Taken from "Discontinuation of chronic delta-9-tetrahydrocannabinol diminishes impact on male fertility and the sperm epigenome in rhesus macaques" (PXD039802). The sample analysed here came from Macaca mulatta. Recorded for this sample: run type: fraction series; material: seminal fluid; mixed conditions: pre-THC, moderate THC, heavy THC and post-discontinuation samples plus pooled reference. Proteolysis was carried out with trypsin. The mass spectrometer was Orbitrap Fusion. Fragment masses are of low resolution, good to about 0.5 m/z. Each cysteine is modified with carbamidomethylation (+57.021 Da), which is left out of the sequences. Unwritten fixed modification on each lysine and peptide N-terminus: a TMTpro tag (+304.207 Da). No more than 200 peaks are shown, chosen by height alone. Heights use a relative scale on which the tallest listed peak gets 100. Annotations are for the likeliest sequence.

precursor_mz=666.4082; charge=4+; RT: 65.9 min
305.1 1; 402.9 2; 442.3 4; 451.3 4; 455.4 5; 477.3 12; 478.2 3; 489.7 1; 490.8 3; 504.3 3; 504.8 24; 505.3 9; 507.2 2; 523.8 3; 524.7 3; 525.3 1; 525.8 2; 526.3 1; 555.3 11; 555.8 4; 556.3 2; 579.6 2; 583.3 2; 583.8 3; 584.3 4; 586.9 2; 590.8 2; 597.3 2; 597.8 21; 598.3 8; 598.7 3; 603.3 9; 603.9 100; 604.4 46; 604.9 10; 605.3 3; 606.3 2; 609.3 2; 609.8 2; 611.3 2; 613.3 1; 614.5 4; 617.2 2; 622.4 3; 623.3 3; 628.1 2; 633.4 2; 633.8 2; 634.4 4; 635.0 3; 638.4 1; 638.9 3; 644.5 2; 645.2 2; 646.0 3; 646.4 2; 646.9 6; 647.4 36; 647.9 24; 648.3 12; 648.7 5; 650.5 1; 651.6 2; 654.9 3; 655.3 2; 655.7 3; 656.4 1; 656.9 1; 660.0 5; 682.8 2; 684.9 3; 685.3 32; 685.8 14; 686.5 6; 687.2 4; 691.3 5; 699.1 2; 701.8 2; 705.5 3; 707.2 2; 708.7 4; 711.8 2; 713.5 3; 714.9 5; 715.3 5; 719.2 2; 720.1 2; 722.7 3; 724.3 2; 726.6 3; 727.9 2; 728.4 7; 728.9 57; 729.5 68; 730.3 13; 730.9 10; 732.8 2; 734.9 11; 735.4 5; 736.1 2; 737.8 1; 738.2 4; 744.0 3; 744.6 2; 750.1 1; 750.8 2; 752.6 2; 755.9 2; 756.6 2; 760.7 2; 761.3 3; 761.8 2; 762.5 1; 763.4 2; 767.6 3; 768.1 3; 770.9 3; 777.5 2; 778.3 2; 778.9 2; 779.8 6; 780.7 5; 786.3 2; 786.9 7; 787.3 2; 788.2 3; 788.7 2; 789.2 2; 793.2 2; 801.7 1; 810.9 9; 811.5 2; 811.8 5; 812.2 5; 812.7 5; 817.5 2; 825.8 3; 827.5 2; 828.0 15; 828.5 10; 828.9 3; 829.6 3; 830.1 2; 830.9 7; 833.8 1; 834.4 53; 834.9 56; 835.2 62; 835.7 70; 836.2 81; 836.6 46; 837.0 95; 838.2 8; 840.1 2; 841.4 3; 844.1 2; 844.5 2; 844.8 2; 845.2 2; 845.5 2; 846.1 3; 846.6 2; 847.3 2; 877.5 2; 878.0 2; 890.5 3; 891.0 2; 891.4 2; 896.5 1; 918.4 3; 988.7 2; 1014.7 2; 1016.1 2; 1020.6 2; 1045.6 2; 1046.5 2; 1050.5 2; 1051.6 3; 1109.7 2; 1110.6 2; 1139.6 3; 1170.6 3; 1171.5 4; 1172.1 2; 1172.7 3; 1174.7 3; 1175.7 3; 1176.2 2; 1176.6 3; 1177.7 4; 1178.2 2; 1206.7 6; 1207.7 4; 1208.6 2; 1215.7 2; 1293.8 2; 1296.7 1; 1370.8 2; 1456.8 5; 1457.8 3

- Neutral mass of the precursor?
  Subtract 1.00728 from the m/z and multiply the result by 4: 2661.604 Da.

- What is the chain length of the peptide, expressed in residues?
  Length: 12 residues.

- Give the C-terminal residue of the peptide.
  K, that is, lysine.

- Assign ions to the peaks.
  y1 (451.3), y4 (1109.7), y4(2+) (555.3), y5(2+) (603.9), y6(2+) (685.3), y7(2+) (734.9), y8(2+) (828.0), b2 (477.3), b4(2+) (504.8), b5(2+) (597.8), b6(2+) (647.4), b7 (1456.8), b7(2+) (728.9), b2 M+1 (478.2), y4 M+1 (1110.6), b7 M+1 (1457.8)

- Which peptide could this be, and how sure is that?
  GDKVWVYPPEKK (0.99)

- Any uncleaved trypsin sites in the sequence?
  Uncut after K3 and K11; total 2.

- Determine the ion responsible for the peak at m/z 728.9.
  Assignment for m/z 728.9: b7(2+), i.e. the first 7 residues (GDKVWVY), charge 2+.